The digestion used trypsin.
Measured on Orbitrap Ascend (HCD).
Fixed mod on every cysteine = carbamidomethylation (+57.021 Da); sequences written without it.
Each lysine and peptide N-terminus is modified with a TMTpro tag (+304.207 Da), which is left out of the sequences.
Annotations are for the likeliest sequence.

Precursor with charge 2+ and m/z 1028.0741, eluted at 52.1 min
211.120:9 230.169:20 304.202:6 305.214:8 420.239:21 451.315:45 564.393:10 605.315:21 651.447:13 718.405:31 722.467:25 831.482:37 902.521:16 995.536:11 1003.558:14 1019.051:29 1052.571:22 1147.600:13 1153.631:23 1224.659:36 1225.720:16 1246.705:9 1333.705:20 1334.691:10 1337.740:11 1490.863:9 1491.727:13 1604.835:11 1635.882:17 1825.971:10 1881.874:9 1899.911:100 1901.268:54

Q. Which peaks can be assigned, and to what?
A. 451.32 = y1 +K, 564.39 = y2 +I, 722.47 = y4 +AS, 1052.57 = y8, 1153.63 = y9 +T, 1224.66 = y10 +A, 1337.74 = y11 +I, 420.24 = b1 +D, 605.32 = b3 +GQ, 718.41 = b4 +L, 831.48 = b5 +I, 902.52 = b6 +A, 1003.56 = b7 +T, 1147.60 = b9 +GS, 1491.73 = b13, 1604.84 = b14 +I, 305.21 = cleaved tag

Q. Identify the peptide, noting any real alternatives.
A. DGQLIATGSADASIK (99%)

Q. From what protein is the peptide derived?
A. Cleavage stimulation factor subunit 1 (CSTF1, Q05048, Homo sapiens), residues 119 to 133; it is shared, with other genes numbering 1.